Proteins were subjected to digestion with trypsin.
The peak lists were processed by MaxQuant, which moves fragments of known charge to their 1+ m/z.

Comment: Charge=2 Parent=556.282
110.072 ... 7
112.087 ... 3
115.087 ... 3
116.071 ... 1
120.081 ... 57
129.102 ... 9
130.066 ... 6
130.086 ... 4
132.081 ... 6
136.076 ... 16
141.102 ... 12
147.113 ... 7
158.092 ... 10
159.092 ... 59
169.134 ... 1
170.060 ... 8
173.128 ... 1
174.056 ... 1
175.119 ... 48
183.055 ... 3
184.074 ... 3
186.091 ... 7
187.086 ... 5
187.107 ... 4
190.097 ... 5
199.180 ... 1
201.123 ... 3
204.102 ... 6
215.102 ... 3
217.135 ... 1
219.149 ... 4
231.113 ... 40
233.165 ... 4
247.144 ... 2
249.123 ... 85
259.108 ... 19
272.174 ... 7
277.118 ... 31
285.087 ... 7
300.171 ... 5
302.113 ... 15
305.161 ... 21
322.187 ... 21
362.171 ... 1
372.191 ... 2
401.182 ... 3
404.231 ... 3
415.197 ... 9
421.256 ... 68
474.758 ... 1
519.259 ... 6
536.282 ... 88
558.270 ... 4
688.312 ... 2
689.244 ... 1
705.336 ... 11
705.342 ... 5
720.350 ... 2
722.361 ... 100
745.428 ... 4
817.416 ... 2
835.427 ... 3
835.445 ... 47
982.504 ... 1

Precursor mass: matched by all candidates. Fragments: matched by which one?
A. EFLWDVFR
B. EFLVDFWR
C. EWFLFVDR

EFLWDVFR, listed as A. b and y ions that find a matching peak: 7 for A, 5 for B and 3 for C.

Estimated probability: 99%
Fragment annotation:
112.087 → immonium R-NH3
120.081 → immonium F
158.092 → y(1)-NH3
159.092 → immonium W
175.119 → y(1)
187.107 → int DV-CO
215.102 → int DV
219.149 → int VF-CO
247.144 → int VF
249.123 → a(2)
259.108 → b(2)-H2O
272.174 → int LW-CO
277.118 → b(2)
300.171 → int LW
302.113 → int WD
305.161 → y(2)-NH3
322.187 → y(2)
362.171 → int DVF
372.191 → b(3)-H2O
401.182 → int WDV
404.231 → y(3)-NH3
415.197 → int LWD
421.256 → y(3)
519.259 → y(4)-NH3
536.282 → y(4)
558.270 → b(4)-H2O
705.336 → y(5)-NH3
722.361 → y(5)
835.445 → y(6)